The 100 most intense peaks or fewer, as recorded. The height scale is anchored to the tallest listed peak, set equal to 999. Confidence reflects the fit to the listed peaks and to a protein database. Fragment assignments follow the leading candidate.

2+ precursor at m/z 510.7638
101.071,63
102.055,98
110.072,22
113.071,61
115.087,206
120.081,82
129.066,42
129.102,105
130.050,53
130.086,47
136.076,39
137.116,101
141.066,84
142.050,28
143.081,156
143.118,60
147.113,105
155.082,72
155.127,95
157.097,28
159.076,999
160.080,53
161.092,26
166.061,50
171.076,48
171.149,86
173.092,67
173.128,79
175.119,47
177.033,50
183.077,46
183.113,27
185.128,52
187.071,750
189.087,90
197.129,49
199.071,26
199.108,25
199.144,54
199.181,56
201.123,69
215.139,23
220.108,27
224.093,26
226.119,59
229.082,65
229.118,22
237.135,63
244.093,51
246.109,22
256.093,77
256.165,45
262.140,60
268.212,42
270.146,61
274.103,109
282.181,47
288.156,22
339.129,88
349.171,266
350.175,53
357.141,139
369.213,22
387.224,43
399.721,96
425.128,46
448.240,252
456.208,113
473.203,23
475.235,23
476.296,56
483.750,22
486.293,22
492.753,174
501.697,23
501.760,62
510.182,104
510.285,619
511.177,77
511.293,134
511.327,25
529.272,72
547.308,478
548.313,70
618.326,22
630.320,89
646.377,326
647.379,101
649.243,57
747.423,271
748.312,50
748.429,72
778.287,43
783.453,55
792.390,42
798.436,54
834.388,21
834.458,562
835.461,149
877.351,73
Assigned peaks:
- 159.08: a2
- 187.07: b2
- 834.46: y8
- 547.31: y5
- 646.38: y6
- 747.42: y7
- 349.17: y3
- 448.24: y4
- 835.46: y8 iso1
- 357.14: b4-H2O
- 456.21: b5-H2O
- 274.10: b3
- 129.10: y1-H2O
- 147.11: y1
- 647.38: y6 iso1
- 189.09: internal-ST
- 171.15: internal-VV-CO
- 173.13: internal-TV-CO
- 256.09: b3-H2O
- 748.43: y7 iso1
- 548.31: y5 iso1
- 201.12: internal-TV
- 501.76: prec-H2O^2+
- 270.15: internal-STV-H2O
- 262.14: y2
- 199.14: internal-VV
- 160.08: a2 iso1
- 350.18: y3 iso1
- 171.08: internal-ST-H2O
- 130.09: y1-NH3
- 387.22: internal-STVV
- 183.11: internal-TV-H2O
- 161.09: internal-ST-CO
- 246.11: a3
- 288.16: internal-STV
What it could be:
  N(deam)ASTVVVSDK [0.99]
Modified residues: deamidation on N1
Formula: C42H73N11O18
Calculated monoisotopic mass: 1019.5135 Da
Error: -0.4 ppm
Matched intensity: 57%
Taxon: Homo sapiens
Observed mass: 1019.513 Da

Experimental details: The sample was sourced from Homo sapiens. Conditions of this sample: material: cells; strain: 143B.TK- and its rho0 derivative (mixed); method: SILAC labelling, Q Exactive; silac mix: rho0 cells versus parental 143B.TK- cells. The protease here was trypsin. Method used for fragmentation: HCD.